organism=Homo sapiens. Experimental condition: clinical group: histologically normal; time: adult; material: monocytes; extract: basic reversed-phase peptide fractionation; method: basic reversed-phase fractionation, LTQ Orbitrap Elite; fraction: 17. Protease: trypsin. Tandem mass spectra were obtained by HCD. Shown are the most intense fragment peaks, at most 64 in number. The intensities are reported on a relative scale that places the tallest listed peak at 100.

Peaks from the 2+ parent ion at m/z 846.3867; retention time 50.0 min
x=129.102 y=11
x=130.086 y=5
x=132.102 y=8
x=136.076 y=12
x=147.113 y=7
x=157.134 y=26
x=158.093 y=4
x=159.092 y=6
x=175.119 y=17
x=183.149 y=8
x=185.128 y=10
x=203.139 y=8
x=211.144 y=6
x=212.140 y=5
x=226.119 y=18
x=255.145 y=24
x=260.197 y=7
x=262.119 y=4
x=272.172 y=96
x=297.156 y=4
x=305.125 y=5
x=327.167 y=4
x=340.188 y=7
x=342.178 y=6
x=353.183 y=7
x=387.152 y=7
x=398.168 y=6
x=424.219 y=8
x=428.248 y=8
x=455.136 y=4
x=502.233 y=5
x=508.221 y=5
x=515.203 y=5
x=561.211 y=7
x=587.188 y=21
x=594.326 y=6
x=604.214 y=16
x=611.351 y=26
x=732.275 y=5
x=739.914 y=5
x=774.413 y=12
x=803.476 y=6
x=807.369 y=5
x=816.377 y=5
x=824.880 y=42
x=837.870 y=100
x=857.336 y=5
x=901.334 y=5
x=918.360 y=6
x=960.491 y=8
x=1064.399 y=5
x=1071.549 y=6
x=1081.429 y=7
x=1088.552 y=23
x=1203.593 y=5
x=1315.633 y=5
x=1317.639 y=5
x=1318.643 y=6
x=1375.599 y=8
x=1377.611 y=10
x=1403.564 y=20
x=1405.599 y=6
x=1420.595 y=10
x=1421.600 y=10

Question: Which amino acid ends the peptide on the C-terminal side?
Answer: Arginine, written R.

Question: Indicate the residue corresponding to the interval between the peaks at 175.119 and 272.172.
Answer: With a residue mass of 97.053, proline (P) matches the gap of 97.053.

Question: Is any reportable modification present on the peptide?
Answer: Yes. Modification list: carbamylation on the N-terminus and carbamidomethylation on C1.

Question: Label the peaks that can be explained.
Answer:
175.12: y1
272.17: y2
611.35: y5
774.41: y6
960.49: y7
1088.55: y8
604.21: b4
732.28: b5
918.36: b6
1420.60: b10
158.09: y1-NH3
255.15: y2-NH3
594.33: y5-NH3
587.19: b4-NH3
901.33: b6-NH3
1403.56: b10-NH3
837.87: p-NH3++
183.15: internal PL-CO
211.14: internal PL
340.19: internal PLE
136.08: immonium Y
159.09: immonium W
1421.60: b10 13C

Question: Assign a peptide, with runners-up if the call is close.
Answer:
1. [Carbamyl]-C[Carbamidomethyl]REDQWYPLEPR	very strong

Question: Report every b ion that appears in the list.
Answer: b4, b5, b6 and b10.